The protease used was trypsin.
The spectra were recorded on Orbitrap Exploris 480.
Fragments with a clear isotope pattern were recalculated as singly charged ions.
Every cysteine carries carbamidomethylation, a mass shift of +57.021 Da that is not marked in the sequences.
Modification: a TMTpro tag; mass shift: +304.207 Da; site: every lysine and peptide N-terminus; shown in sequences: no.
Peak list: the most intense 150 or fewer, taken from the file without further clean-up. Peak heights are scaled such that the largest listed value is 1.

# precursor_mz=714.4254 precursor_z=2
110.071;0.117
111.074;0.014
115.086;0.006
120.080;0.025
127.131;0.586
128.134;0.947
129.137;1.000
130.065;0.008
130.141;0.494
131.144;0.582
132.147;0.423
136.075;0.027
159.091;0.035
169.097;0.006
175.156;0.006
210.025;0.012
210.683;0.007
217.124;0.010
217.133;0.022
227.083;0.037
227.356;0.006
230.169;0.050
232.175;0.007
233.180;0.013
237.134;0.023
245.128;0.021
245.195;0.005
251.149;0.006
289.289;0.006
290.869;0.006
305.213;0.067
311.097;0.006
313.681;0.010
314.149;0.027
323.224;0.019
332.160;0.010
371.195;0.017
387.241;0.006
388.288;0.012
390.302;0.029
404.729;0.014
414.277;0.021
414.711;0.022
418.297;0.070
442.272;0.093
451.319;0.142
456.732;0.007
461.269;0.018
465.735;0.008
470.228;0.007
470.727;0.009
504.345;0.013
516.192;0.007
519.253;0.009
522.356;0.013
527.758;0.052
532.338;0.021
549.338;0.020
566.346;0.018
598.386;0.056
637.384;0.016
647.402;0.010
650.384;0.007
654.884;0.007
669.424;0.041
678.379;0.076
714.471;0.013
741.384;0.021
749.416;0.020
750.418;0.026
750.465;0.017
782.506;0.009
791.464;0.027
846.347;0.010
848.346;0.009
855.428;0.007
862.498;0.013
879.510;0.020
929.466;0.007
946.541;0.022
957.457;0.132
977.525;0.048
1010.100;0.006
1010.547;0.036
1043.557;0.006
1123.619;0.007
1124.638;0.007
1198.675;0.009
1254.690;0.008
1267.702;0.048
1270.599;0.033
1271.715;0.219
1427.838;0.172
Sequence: LMELADK (prob. 0.98)
Theoretical neutral mass: 1426.8351 Da
Precursor mass error: +0.8 ppm
Intensity explained: 75%
Backbone bonds with an ion: 6 of 6
Order taken from the database: none
Peak assignments:
reporter ion	127.131
reporter ion	128.134
reporter ion	129.137
reporter ion	130.141
reporter ion	131.144
reporter ion	132.147
intact tag	305.213
a1	390.302
b1	418.297
y1	451.319
b2	549.338
y2	566.346
y3	637.384
a3	650.384
b3	678.379
y4	750.465
b4	791.464
b5	862.498
y5	879.510
b6	977.525
y6	1010.547
parent	1427.838